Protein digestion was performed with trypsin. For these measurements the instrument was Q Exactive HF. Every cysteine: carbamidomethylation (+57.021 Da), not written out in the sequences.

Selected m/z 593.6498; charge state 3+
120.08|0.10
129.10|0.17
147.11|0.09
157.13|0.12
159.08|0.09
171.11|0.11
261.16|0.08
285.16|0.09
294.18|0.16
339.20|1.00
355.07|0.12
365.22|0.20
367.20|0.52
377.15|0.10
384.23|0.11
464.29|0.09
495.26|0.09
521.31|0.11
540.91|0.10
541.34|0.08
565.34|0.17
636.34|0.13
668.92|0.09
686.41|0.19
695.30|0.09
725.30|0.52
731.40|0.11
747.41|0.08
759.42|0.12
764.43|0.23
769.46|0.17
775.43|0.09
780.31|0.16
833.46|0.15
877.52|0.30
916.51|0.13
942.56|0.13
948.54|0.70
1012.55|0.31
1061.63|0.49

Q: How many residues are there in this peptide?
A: Residues: 16.

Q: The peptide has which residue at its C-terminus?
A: K (lysine).

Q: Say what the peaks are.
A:
  147.11 y1 +K
  261.16 y2 +N
  521.31 y4 +LF
  636.34 y5 +D
  764.43 y6 +K
  877.52 y7 +L
  948.54 y8 +A
  1061.63 y9 +I
  129.10 y1-H2O
  747.41 y6-NH3
  731.40 y13-H2O 2+
  157.13 a2
  120.08 imm(F)

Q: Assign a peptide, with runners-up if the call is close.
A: LADAESMIALKDLFNK
Conf.: 0.99
Also possible: none

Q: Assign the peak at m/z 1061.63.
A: Ion y9 is the peak at m/z 1061.63: the last 9 residues (IALKDLFNK), charge 1+.

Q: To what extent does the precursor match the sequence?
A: m/z calculated: 593.6501. Resulting error: -0.5 ppm.

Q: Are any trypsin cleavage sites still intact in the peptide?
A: The enzyme failed to cut after K11, giving a count of 1.